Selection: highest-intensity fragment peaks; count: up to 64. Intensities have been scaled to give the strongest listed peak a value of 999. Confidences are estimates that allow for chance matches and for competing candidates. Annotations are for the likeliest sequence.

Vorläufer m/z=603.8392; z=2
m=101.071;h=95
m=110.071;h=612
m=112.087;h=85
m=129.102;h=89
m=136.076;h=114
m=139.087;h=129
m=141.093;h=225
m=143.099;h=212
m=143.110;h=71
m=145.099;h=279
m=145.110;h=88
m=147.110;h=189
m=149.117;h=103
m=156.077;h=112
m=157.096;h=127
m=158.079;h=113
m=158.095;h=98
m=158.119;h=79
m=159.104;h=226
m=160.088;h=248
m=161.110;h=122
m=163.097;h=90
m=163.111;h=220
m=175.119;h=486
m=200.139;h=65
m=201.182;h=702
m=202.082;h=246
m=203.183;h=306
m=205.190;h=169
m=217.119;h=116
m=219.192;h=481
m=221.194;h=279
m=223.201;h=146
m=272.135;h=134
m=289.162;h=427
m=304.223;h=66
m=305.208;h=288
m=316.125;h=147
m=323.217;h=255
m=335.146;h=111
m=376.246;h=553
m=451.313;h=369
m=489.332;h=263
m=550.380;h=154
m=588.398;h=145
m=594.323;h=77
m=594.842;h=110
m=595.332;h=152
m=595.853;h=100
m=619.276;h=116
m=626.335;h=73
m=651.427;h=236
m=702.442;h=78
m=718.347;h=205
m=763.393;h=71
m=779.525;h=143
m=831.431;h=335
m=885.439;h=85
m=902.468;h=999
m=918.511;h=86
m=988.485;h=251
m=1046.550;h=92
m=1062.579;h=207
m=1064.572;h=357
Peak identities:
175.119,y1
289.162,y2
619.276,y5
718.347,y6
831.431,y7
376.246,b1
489.332,b2
588.398,b3
702.442,b4
918.511,b6
158.095,y1-NH3
272.135,y2-NH3
594.842,precursor-H2O^2
595.332,precursor-NH3^2
112.087,R-NH3 immonium
Possible peptides:
1) [iTRAQ8plex]-ALVNSENR - 0.99
Mass error: -2.7 ppm | Bonds covered: 6 of 7 | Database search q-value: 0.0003 | Protein's organism: Penaeus vannamei | Order not fixed by the main ion series: S5-E6

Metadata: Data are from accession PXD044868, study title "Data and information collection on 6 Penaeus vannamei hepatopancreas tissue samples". Sample from Penaeus vannamei. Sample details: material: hepatopancreas; treatment: white spot syndrome virus infection; time: 12 h post infection. Digestion: trypsin. Instrument: Q Exactive HF.